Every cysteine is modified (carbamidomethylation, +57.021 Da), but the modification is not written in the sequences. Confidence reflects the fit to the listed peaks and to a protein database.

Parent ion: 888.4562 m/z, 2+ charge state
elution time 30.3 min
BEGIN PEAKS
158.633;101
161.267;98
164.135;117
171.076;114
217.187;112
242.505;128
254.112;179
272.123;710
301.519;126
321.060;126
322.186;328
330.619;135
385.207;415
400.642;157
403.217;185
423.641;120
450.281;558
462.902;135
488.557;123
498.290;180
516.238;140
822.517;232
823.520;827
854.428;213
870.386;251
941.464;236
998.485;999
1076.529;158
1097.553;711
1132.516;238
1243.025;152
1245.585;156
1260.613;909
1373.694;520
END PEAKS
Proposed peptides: {"TSTILYVGSSTTDFRK": "probable"}
Modified residues: none
Calculated mass: 1774.9101 Da
Precursor error: -6.9 ppm
Share of listed intensity explained: 58%
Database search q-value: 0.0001
Taxon: Flavobacterium johnsoniae
Annotated peaks: 171.076 [b(2)-H2O], 272.123 [b(3)-H2O], 385.207 [b(4)-H2O], 403.217 [b(4)], 450.281 [y(3)], 498.290 [b(5)-H2O], 854.428 [y(7)], 941.464 [y(8)], 998.485 [y(9)], 1097.553 [y(10)], 1260.613 [y(11)], 1373.694 [y(12)]

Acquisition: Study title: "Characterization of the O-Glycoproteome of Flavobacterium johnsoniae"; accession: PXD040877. The origin of the sample is Flavobacterium johnsoniae UW101. Recorded for this sample: strain: UW101; material: soluble fraction; extract: SDS-PAGE gel bands, trypsin digest. Digestion of the proteins employed trypsin. The instrument used was Orbitrap Fusion Lumos.